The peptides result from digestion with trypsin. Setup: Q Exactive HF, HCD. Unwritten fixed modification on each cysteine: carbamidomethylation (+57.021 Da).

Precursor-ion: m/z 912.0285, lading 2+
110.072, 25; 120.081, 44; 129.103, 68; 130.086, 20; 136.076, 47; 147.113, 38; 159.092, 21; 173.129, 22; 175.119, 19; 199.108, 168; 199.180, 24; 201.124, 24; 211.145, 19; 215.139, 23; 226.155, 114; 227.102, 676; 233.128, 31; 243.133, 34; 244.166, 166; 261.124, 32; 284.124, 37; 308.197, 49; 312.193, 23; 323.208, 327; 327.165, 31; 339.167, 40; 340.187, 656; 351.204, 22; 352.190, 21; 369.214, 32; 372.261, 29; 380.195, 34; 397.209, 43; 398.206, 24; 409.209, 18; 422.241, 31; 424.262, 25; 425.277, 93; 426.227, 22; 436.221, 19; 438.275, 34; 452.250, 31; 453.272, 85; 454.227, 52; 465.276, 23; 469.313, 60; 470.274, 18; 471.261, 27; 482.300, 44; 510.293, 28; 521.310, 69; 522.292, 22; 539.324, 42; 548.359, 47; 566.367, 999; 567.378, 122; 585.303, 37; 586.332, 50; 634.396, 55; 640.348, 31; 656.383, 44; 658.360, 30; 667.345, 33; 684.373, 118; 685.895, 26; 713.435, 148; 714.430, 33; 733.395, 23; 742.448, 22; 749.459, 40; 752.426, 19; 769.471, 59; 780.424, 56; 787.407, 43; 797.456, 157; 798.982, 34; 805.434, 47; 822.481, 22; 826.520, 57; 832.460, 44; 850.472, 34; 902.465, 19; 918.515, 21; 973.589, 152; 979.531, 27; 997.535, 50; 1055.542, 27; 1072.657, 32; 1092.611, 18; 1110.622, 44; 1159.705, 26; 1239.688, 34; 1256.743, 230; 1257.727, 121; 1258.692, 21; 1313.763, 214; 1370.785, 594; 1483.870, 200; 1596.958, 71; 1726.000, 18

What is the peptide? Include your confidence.
PELLGGPSVFIFPPKPK - 99%

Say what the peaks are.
[(120.08, "Imm-F"), (129.10, "y1-H2O+"), (130.09, "y1-NH3+"), (147.11, "y1+"), (199.11, "a2+"), (215.14, "internal EL-CO"), (226.16, "y2-H2O+"), (227.10, "b2+"), (243.13, "internal EL"), (244.17, "y2+"), (312.19, "a3+"), (323.21, "internal PPK"), (340.19, "b3+"), (372.26, "y3+"), (425.28, "a4+"), (453.27, "b4+"), (469.31, "y4+"), (470.27, "internal FPPK"), (482.30, "a5+"), (510.29, "b5+"), (566.37, "y5+"), (685.90, "y13++"), (713.44, "y6+"), (733.40, "b8-H2O+"), (798.98, "y15++"), (826.52, "y7+"), (832.46, "b9-H2O+"), (850.47, "b9+"), (973.59, "y8+"), (979.53, "b10-H2O+"), (997.54, "b10+"), (1072.66, "y9+"), (1092.61, "b11-H2O+"), (1110.62, "b11+"), (1239.69, "b12-H2O+"), (1256.74, "y11+"), (1313.76, "y12+"), (1370.79, "y13+"), (1483.87, "y14+"), (1596.96, "y15+"), (1726.00, "y16+")]